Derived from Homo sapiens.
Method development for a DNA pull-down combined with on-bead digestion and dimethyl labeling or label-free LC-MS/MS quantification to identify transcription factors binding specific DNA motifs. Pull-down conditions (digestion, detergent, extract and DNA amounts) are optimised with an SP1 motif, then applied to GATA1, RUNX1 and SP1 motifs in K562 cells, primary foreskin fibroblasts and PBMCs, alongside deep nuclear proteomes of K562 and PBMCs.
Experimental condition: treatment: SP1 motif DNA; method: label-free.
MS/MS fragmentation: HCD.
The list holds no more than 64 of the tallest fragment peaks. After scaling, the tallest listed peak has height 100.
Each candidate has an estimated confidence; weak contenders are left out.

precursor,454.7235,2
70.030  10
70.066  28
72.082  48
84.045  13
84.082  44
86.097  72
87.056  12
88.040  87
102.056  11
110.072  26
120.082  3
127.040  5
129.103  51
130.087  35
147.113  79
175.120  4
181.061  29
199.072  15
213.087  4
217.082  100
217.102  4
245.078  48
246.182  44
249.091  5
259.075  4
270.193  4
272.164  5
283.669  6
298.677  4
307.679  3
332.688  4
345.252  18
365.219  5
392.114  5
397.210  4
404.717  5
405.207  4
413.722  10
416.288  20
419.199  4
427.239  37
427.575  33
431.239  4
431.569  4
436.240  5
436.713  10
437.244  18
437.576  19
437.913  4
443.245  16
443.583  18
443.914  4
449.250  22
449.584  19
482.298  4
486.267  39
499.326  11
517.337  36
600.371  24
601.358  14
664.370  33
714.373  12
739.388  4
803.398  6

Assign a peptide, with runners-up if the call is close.
DEM[Oxidation]TAVVK 0.99

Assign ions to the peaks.
72.082 is immonium V | 84.045 is immonium E-H2O | 84.082 is immonium K-NH3 | 88.040 is a1 | 102.056 is immonium E | 129.103 is y1-H2O | 130.087 is y1-NH3 | 147.113 is y1 | 217.082 is a2 | 245.078 is b2 | 246.182 is y2 | 249.091 is int M[Oxidation]T | 332.688 is y6^2 | 345.252 is y3 | 392.114 is b3 | 397.210 is y7^2 | 416.288 is y4 | 419.199 is int M[Oxidation]TAV | 499.326 is y5-H2O | 517.337 is y5 | 600.371 is y6-CH4SO | 664.370 is y6